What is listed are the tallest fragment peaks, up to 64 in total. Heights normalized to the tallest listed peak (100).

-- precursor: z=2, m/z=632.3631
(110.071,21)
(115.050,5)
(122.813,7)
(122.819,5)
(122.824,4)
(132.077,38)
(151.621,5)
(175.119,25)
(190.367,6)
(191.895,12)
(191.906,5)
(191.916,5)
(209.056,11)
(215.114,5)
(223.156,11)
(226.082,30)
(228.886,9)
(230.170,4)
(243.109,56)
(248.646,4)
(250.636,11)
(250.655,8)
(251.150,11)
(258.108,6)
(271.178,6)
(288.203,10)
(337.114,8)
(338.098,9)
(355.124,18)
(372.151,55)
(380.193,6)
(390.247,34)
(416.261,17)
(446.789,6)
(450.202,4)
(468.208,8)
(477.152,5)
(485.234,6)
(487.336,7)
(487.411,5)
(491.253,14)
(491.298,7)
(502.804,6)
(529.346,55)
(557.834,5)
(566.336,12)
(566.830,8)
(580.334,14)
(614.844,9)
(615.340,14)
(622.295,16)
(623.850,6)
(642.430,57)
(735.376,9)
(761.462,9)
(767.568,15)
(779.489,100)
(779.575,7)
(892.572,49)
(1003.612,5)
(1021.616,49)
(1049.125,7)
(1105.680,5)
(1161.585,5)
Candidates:
- NQELHILQIR (0.99)
Modifications: none
Chemical formula: C55H94N18O16
Mass error: +1.7 ppm
Cleavages seen: 8 of 9
Precursor neutral mass: 1262.712 Da
Residues the ladder does not order: N1-Q2
Interpreted peaks: 110.071 -> imm. H, 175.119 -> y1, 215.114 -> a2, 223.156 -> LH-CO internal, 226.082 -> b2-NH3, 243.109 -> b2, 251.150 -> LH internal, 258.108 -> QE internal, 271.178 -> y2-NH3, 288.203 -> y2, 355.124 -> b3-NH3, 372.151 -> b3, 380.193 -> ELH internal, 390.247 -> y6++, 416.261 -> y3, 446.789 -> y7++, 468.208 -> b4-NH3, 485.234 -> b4, 529.346 -> y4, 566.336 -> y9-H2O++, 566.830 -> y9-NH3++, 622.295 -> b5, 623.850 -> prec-NH3++, 642.430 -> y5, 735.376 -> b6, 779.489 -> y6, 892.572 -> y7, 1003.612 -> y8-H2O, 1021.616 -> y8

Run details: The sample originates from Lacticaseibacillus rhamnosus. Vesicles lysed in 8 M urea, reduced with DTT, alkylated with iodoacetamide, trypsin digested, C18 desalted, TMT 6-plex labelled and pooled; nano-LC on PepMap C18 50 cm, 180 min gradient, Orbitrap Exploris 480. Sample details: strain: BS-Pro-8 (KCTC 15876BP); material: bacterial vesicles (extracellular vesicles and cell-derived vesicles, pooled); method: TMT 6-plex, nano-LC C18, Orbitrap Exploris 480; tmt channels: extracellular vesicles and cell-derived vesicles. Protein digestion was performed with trypsin. The technique used to fragment the peptides was HCD.